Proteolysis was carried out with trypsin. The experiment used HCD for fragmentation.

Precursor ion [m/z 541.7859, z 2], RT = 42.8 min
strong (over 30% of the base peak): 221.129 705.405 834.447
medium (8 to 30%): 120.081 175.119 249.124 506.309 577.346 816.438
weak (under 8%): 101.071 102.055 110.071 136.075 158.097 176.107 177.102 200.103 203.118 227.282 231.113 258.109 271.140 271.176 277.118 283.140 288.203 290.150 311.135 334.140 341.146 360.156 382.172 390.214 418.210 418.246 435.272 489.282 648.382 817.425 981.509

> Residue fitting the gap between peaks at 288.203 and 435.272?
Gap of 147.069 observed, consistent with residue mass 147.068 for phenylalanine (F).

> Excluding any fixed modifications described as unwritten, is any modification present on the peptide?
The answer is no.

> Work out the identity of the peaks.
y1 175.12
y2 288.20
y3 435.27
y4 506.31
y5 577.35
y6 648.38
y7 705.41
y8 834.45
y9 981.51
b2 249.12
y2-17 271.18
y3-17 418.25
y4-17 489.28
y8-18 816.44
y8-17 817.43
b2-18 231.11
b3-18 360.16
a2 221.13
GAA internal 200.10
EGA internal 258.11
GAAA internal 271.14
FE internal 277.12
AAF internal 290.15
FEG internal 334.14
imm. E 102.06
imm. F 120.08

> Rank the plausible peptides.
TFEGAAAFLR
Est. probability: 99%

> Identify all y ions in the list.
y1, y2, y3, y4, y5, y6, y7, y8 and y9.

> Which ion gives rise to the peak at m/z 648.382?
Identity of m/z 648.382: y6 - the last 6 residues (AAAFLR), charge 1+.

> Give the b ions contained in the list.
b2.

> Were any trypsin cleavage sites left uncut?
No site was missed.